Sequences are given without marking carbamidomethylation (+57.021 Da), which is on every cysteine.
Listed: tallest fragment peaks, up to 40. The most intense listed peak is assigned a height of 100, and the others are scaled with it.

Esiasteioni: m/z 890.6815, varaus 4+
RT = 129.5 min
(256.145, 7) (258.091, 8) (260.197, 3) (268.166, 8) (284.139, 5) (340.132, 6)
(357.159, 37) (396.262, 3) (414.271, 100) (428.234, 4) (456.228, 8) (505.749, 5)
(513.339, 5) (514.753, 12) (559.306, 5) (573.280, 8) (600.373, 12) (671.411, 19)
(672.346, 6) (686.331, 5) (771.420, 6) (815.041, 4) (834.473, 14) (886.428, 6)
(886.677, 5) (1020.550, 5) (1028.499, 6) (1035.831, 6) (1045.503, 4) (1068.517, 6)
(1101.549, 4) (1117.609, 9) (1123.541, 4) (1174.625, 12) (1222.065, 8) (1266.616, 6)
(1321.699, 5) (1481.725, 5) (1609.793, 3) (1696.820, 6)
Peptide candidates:
#1 CPVVFRGPN[Deamidated]GASAGVGAQHSQCFGPWYASVPGLK [95%]
Modifications: deamidation on N9 | Elemental formula: C159H235N45O45S2 | Calculated mass: 3558.6925 Da | Bonds covered: 20 of 33 | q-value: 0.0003 | Species: Leishmania tarentolae | Observed mass: 3558.697 Da | Residues the ladder does not order: C1-P2, F5-N9, G10-A13, G16-H19, P31-G32, L33-K34
Peaks accounted for: 256.145 -> int. PW-CO | 258.091 -> b2+ | 260.197 -> y2+ | 268.166 -> int. PGL | 284.139 -> int. PW | 357.159 -> b3+ | 396.262 -> y4-H2O+ | 414.271 -> y4+ | 428.234 -> a4+ | 456.228 -> b4+ | 505.749 -> b9-H2O++ | 513.339 -> y5+ | 514.753 -> b9++ | 559.306 -> y10++ | 600.373 -> y6+ | 671.411 -> y7+ | 686.331 -> b14++ | 815.041 -> b24+++ | 834.473 -> y8+ | 886.428 -> precursor-NH3++++ | 886.677 -> precursor-NH3++++ 13C | 1020.550 -> y9+ | 1028.499 -> b9+ | 1045.503 -> y19++ | 1068.517 -> y31+++ | 1101.549 -> y32+++ | 1117.609 -> y10+ | 1123.541 -> y21++ | 1174.625 -> y11+ | 1222.065 -> b24++ | 1266.616 -> y25++ | 1321.699 -> y12+ | 1481.725 -> y13+ | 1609.793 -> y14+ | 1696.820 -> y15+

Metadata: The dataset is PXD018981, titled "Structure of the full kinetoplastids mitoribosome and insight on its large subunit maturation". Organisms in this study: Leishmania tarentolae and Trypanosoma cruzi cruzi. Enzyme: trypsin. The mass spectrometer used was Q Exactive, with HCD as the fragmentation method.